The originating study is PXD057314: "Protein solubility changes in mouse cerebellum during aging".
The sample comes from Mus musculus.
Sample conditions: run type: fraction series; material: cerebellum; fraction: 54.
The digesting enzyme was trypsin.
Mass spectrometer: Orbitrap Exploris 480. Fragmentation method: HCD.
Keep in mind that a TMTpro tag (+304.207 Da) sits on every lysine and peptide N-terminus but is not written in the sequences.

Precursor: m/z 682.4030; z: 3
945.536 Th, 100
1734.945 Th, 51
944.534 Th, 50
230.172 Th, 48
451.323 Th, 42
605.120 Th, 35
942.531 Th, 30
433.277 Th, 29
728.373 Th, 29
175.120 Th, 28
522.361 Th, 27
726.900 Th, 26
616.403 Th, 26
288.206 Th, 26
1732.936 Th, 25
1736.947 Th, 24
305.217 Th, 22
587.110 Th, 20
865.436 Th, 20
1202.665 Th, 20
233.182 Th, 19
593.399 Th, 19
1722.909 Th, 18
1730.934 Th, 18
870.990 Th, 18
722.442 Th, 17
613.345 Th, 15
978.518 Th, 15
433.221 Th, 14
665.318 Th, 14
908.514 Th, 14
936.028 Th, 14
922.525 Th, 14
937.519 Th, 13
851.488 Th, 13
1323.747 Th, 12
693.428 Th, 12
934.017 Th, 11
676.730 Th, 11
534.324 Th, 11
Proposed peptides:
1) QEKEAEEAAK - 0.99
Calculated monoisotopic mass: 2044.1622 Da; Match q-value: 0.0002; Source protein: Macoilin (Maco1, Q7TQE6); Organism: Mus musculus; Precursor neutral mass: 2044.187 Da
Fragment annotation: 451.323 [y1+] | 433.277 [b1+] | 522.361 [y2+] | 726.900 [b7++] | 305.217 [tag ion] | 593.399 [y3+] | 722.442 [y4+] | 922.525 [y6+] | 851.488 [y5+] | 1323.747 [b6+] | 676.730 [precursor-NH3+++] | 534.324 [a2+]